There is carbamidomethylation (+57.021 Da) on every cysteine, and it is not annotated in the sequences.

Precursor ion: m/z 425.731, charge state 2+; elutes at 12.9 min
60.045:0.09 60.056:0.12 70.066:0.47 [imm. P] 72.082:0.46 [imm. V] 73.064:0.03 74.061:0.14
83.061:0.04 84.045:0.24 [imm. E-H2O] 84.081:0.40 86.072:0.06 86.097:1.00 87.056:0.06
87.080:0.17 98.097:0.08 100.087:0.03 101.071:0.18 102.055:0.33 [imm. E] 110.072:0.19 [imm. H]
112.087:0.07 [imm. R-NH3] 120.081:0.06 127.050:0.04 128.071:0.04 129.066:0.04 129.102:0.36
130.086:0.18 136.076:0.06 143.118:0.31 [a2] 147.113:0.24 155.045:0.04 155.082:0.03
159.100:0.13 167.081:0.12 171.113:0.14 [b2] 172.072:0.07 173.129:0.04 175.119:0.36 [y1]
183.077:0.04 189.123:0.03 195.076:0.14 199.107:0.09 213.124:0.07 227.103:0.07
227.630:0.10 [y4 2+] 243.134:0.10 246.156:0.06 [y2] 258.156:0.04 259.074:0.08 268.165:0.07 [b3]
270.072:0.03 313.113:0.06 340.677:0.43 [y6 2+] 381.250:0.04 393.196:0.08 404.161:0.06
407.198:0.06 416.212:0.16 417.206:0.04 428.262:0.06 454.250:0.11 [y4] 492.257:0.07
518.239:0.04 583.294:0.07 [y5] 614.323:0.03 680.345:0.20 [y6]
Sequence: AVPEHAAR
Estimated probability: 95%
Formula: C36H59N13O11
Calculated monoisotopic mass: 849.4457 Da
Backbone bonds with an ion: 5 of 7
From protein: Dynactin subunit 3 (DCTN3, O75935)
Location: 118-125
Protein's organism: Homo sapiens
Residues whose order the peaks leave open: A1-V2, H5-A6

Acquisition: The sample derives from Homo sapiens. Digestion of the proteins employed trypsin. Acquisition: HCD on Q Exactive Plus.